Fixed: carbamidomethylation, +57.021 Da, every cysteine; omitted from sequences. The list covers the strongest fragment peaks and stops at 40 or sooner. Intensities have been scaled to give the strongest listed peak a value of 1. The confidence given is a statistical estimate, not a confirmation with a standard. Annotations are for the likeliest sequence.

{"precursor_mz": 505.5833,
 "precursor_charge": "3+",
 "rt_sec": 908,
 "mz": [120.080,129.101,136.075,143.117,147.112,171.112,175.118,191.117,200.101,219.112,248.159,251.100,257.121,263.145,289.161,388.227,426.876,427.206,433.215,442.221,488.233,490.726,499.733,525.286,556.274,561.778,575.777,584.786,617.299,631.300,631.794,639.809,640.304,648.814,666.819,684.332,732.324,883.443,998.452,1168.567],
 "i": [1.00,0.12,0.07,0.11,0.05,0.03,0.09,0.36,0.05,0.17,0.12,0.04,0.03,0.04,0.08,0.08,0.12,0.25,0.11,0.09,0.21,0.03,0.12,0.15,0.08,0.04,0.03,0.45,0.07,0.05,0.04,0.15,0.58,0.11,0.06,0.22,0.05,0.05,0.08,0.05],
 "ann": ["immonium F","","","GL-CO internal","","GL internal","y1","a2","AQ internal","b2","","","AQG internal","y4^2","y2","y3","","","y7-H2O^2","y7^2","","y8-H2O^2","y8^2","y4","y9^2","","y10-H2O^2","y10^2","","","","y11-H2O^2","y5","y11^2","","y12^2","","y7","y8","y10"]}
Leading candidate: FAQGLDS(+27.99)KDHVNR
Certainty: 80%
Lower-ranked matches: FAQGLDSK(+27.99)DHVNR [5%]
The doubt is over which residue is modified.
Protein: Guanyl-specific ribonuclease pgl-3 (pgl-3, G5EBV6); Residues: 428-440

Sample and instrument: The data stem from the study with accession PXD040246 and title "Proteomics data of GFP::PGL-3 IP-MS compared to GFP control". The sample material stems from Caenorhabditis elegans. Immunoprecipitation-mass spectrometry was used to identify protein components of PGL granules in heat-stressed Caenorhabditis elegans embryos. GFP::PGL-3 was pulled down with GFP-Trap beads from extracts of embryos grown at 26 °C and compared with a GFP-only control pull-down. The protease here was trypsin. Measured on Orbitrap Exploris 480 (HCD).